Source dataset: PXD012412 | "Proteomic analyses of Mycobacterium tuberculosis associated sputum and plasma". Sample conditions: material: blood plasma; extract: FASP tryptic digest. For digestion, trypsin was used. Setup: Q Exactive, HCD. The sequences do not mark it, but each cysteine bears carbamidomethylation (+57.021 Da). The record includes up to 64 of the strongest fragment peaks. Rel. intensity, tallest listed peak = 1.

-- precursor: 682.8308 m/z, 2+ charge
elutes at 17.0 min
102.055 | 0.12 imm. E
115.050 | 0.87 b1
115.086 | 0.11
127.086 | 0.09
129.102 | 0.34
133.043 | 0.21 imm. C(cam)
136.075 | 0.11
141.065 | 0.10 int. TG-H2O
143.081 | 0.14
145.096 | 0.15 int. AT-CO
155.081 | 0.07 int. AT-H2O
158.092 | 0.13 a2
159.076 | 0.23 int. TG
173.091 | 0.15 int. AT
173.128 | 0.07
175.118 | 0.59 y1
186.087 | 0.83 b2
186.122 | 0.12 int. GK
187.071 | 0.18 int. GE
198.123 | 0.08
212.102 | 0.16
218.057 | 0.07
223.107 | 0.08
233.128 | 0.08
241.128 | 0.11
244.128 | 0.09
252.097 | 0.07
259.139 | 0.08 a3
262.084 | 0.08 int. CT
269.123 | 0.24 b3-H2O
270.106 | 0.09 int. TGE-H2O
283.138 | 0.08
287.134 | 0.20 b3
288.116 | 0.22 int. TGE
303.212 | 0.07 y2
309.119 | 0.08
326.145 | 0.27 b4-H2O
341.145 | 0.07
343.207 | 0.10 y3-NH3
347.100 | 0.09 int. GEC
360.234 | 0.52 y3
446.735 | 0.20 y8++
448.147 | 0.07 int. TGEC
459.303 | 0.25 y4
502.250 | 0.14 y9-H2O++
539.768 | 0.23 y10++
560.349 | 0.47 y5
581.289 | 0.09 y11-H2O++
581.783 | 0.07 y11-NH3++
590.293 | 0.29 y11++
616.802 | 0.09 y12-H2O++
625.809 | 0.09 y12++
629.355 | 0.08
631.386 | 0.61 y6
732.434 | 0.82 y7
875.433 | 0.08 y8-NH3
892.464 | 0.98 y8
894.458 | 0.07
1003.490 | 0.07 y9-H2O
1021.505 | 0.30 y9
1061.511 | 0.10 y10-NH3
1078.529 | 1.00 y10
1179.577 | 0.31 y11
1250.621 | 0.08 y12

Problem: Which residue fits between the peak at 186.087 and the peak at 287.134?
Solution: Observed difference: 101.047. Matching residue: threonine (T). Residue mass: 101.048.

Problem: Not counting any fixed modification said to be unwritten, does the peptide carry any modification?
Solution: Yes. Mods: carbamylation on the N-terminus.

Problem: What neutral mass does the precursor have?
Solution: M = (m/z − 1.00728) × 2 = 1363.647 Da.

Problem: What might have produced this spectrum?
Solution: [Carbamyl]-AATGECTATVGKR
Estimated confidence: fairly high, 90%